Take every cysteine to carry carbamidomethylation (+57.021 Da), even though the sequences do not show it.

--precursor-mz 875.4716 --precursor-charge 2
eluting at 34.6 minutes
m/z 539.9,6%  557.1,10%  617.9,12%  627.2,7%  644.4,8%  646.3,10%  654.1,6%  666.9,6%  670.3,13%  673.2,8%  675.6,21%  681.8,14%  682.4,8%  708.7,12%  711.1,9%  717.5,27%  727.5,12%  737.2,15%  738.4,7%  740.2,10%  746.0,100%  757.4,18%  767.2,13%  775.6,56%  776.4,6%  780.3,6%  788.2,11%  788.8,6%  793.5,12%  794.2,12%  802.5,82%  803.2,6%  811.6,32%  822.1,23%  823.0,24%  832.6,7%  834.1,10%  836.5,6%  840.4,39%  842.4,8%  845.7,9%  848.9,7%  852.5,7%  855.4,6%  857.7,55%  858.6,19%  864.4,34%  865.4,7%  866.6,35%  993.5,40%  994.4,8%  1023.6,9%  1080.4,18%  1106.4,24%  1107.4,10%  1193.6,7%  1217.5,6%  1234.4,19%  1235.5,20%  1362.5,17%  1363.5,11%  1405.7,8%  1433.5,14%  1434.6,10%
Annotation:
| m/z | ion |
|---|---|
| 644.4 | y6+ |
| 757.4 | y7+ +L |
| 1023.6 | y9+ +HE |
| 1080.4 | y10+ +G |
| 1193.6 | y11+ +L |
| 775.6 | y14++ +AER |
| 840.4 | y15++ +E |
| 557.1 | b5+ |
| 670.3 | b6+ +L |
| 864.4 | b8+ +GH |
| 993.5 | b9+ +E |
| 1106.4 | b10+ +L |
| 1234.4 | b11+ +Q |
| 617.9 | b11++ |
| 1362.5 | b12+ +Q |
| 681.8 | b12++ |
| 1433.5 | b13+ +A |
| 746.0 | b14++ +G |
| 802.5 | b15++ +L |
| 627.2 | y6-NH3+ |
| 539.9 | b5-NH3+ |
| 1217.5 | b11-NH3+ |
| 740.2 | y7-NH3+ or y13++ |
| 866.6 | parent-H2O++ |
| 865.4 | b8+ 13C |
| 994.4 | b9+ 13C |
| 1107.4 | b10+ 13C |
| 1363.5 | b12+ 13C |
| 1434.6 | b13+ 13C |
Matches:
* AEAERLGHELQQAGLK | 0.99
Modified residues: none
Theoretical neutral mass: 1748.9169 Da
Matched intensity: 59%
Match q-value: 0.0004
Protein match: Nuclear mitotic apparatus protein 1 (NUMA1, Q14980)
Residues: 1650-1665
Protein's organism: Homo sapiens

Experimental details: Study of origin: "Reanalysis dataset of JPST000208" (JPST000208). The sample material stems from Homo sapiens. The proteins were cleaved with trypsin. Spectrometer: LTQ Orbitrap Velos. Fragment m/z values are accurate only to about 0.5.